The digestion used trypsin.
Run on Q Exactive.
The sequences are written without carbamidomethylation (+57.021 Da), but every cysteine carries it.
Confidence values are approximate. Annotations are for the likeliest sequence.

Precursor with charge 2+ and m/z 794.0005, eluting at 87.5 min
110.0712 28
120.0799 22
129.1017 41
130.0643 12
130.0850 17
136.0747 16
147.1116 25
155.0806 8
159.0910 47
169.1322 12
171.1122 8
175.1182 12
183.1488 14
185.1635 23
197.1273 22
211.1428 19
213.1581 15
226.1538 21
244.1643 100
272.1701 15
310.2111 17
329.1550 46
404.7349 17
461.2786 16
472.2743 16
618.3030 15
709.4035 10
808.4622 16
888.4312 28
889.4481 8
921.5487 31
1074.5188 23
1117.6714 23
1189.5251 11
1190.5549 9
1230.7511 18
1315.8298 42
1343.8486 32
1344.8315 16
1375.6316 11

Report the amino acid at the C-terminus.
Lysine, symbol K.

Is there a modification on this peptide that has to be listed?
None.

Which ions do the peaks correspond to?
147.1116 [y_1], 244.1643 [y_2], 329.1550 [b_3], 709.4035 [b_7], 808.4622 [b_8], 404.7349 [b_8^2+], 921.5487 [b_9], 461.2786 [b_9^2+], 1117.6714 [b_11], 1230.7511 [b_12], 1343.8486 [b_13], 129.1017 [y_1-18], 130.0850 [y_1-17], 226.1538 [y_2-18], 310.2111 [int(VLP)]

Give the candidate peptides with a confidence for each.
RGDPIGLVLPVLLPK [confident]

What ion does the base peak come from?
m/z 244.1643, ion y_2, the last 2 residues (PK), charge 1+.

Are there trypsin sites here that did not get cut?
1, after R1.